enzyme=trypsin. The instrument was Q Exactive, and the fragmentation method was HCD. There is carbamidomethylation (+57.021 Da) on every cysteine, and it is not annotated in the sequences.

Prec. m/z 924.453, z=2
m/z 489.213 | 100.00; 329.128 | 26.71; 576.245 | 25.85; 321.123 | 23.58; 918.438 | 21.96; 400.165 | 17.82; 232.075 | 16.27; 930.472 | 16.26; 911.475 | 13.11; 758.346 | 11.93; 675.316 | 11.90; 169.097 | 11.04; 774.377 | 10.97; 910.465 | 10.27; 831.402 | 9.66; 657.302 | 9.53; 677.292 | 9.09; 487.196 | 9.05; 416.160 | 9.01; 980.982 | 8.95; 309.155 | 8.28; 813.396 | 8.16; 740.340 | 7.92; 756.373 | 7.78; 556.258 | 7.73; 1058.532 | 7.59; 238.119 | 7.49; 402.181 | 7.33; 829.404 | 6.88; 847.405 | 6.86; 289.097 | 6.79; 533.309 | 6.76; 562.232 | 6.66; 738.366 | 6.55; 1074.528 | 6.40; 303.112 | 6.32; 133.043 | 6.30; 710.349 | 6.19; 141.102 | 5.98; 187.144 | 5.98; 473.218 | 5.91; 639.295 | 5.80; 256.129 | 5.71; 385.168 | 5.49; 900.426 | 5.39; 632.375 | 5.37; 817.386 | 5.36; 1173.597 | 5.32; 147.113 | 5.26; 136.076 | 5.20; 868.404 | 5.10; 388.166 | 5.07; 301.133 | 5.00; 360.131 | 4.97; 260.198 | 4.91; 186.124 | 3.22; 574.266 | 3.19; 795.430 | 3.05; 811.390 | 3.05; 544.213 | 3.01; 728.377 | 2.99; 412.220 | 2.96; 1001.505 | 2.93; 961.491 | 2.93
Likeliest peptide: TTACQIVGVAGLTSPACAA
ID confidence: high, 99%
Lower-ranked matches: n/a
Modified residues: only the fixed ones; Chemical formula: C76H130N22O27S2; Matched intensity: 68%; Bond coverage: 11 of 18; Precursor neutral mass: 1846.891 Da; Order not shown by the fragments: T1-Q5, P15-A16, C17-A19
Fragment assignments:
y3 321.123
y5 489.213
y6 576.245
y7 677.292
y9 847.405
y10 918.438
y12 1074.528
y13 1173.597
b5 562.232
b6 675.316
b7 774.377
b8 831.402
b9 930.472
b10 1001.505
b11 1058.532
y3-H2O 303.112
y10-H2O 900.426
b3-H2O 256.129
b4-H2O 416.160
b5-H2O 544.213
b6-H2O 657.302
b7-H2O 756.373
b8-H2O 813.396
internal PA-CO 141.102
internal PA 169.097
internal AC 232.075
internal CQ 289.097
internal PAC 329.128
internal PACA 400.165
internal CQI 402.181
internal ACQI 473.218
immonium C(cam) 133.043